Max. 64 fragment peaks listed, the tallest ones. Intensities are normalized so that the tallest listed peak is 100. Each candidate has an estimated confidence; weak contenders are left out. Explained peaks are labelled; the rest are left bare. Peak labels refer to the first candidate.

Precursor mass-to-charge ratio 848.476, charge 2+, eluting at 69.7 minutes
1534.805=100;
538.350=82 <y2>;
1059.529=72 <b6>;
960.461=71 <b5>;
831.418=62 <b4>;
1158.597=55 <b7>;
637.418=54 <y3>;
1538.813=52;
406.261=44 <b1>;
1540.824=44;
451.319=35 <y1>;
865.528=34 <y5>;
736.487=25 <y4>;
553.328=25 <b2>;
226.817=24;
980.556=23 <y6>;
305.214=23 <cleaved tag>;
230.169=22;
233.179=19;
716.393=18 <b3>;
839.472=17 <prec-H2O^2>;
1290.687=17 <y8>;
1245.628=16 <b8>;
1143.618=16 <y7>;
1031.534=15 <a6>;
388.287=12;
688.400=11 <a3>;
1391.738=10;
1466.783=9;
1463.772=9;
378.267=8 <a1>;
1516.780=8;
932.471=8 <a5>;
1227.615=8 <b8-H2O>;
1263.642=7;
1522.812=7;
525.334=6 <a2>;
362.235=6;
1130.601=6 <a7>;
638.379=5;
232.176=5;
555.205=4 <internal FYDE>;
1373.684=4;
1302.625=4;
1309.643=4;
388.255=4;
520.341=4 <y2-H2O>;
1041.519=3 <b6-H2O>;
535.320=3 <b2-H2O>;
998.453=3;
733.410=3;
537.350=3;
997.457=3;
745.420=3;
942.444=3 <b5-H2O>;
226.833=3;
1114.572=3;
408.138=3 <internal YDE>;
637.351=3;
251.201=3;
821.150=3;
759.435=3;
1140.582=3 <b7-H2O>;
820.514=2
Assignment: [+304.2071]-TFYDEVVSK[+304.2071]
Match confidence: high, 99%
Other contenders: -
PTMs: a TMTpro tag on the N-terminus and a TMTpro tag on K9 | Theoretical neutral mass: 1694.9376 Da | Share of listed intensity explained: 67% | Backbone bonds with an ion: 8 of 8 | Protein: Uncharacterized protein (Bd0635, Q6MQ49) | Residues: 196-204 | Residues whose order the peaks leave open: none

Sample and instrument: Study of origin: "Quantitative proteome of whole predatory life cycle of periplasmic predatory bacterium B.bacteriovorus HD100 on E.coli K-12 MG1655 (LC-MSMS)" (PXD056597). organism=Bdellovibrio bacteriovorus HD100. The digest was prepared with trypsin. Instrument: Orbitrap Fusion Lumos.